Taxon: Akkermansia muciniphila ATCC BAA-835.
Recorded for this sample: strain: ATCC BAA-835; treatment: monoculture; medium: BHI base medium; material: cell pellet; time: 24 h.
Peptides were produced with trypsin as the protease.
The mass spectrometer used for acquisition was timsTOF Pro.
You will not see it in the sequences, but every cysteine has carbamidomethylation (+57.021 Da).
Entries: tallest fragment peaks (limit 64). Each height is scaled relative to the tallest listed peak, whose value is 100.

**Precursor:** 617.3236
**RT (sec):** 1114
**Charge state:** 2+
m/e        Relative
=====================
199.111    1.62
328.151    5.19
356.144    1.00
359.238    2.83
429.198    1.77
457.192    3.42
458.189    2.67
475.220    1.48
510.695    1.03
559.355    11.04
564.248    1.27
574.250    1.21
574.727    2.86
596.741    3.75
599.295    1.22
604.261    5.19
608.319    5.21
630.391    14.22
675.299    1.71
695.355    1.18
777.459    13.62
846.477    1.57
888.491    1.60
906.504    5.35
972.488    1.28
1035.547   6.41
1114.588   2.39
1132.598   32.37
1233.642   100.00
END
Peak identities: 359.238 (y3); 559.355 (y5); 630.391 (y6); 777.459 (y7); 906.504 (y8); 1035.547 (y9); 1132.598 (y10); 199.111 (b2); 328.151 (b3); 457.192 (b4); 604.261 (b5); 675.299 (b6); 888.491 (y8-H2O); 1114.588 (y10-H2O); 429.198 (a4); 608.319 (p-H2O²⁺); 1233.642 (p); 356.144 (internal PEE); 574.250 (internal PEEFA)
Matches:
1. TPEEFASIALR [99%]
Elemental formula: C55H88N14O18; Calculated monoisotopic mass: 1232.6401 Da; Cleavages seen: 7 of 10; Precursor neutral mass: 1232.633 Da